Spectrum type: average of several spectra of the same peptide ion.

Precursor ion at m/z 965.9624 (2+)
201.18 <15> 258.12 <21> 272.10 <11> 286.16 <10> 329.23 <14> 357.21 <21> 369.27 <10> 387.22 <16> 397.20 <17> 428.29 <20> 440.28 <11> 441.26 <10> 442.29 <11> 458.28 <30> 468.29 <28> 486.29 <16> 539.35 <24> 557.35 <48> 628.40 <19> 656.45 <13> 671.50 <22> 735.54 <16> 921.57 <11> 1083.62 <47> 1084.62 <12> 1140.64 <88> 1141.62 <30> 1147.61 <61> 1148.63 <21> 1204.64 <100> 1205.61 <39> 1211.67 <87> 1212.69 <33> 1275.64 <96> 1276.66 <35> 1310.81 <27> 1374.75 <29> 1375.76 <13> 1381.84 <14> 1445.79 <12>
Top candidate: EAVDAAVAGPEADAM(ox)LASAR - 90%
Modifications: oxidation on M15
Chemical formula: C79H131N23O31S
Intensity explained: 58%
Ion assignments:
201.18 <15>(b2) 258.12 <21>(unknown) 272.10 <11>(a3) 286.16 <10>(unknown) 329.23 <14>(unknown) 357.21 <21>(unknown) 369.27 <10>(unknown) 387.22 <16>(a4 or y4-NH3) 397.20 <17>(b4-H2O) 428.29 <20>(unknown) 440.28 <11>(unknown) 441.26 <10>(unknown) 442.29 <11>(unknown) 458.28 <30>(a5) 468.29 <28>(b5-H2O) 486.29 <16>(b5) 539.35 <24>(b6-H2O) 557.35 <48>(b6) 628.40 <19>(a7) 656.45 <13>(b7) 671.50 <22>(unknown) 735.54 <16>(y7) 921.57 <11>(y9) 1083.62 <47>(unknown) 1084.62 <12>(unknown) 1140.64 <88>(unknown) 1141.62 <30>(unknown) 1147.61 <61>(y11) 1148.63 <21>(y11 iso1) 1204.64 <100>(y12) 1205.61 <39>(y12 iso1) 1211.67 <87>(unknown) 1212.69 <33>(unknown) 1275.64 <96>(y13) 1276.66 <35>(y13 iso1) 1310.81 <27>(unknown) 1374.75 <29>(y14) 1375.76 <13>(y14 iso1) 1381.84 <14>(unknown) 1445.79 <12>(y15)

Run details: The specimen is from Zea mays. The fragments were produced by HCD. Fragment masses are of low resolution, good to about 0.5 m/z.